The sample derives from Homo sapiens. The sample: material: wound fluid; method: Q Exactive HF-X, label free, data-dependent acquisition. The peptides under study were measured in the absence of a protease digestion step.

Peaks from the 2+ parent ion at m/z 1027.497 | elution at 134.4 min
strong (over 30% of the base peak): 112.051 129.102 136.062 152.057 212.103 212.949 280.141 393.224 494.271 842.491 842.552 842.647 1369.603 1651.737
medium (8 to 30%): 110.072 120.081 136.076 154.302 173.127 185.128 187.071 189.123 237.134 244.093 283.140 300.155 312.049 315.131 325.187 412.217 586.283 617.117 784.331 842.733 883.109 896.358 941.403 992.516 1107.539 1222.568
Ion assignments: 187.071 b2 +DA, 300.155 b3 +L, 586.283 b6 +TNA, 992.516 b10, 1107.539 b11 +D, 1222.568 b12 +D, 1369.603 b13 +M[+15.9949], 1651.737 b16 +PNA, 185.128 y2-H2O, 283.140 int. PNA, 110.072 imm. H
Candidates: {"DALTNAVAHVDDM[+15.9949]PNALSAL": "90%"}
Modified residues: oxidation on M13; Chemical formula: C86H140N24O32S; Calculated mass: 2052.9786 Da; Intensity explained: 26%; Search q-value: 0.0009; Protein: Hemoglobin subunit alpha (HBA1, P69905); Residues: 65-84; Protein's organism: Homo sapiens; Precursor neutral mass: 2052.979 Da; Residues the ladder does not order: D1-A2, T4-A6, V7-V10, P14-A16, L17-L20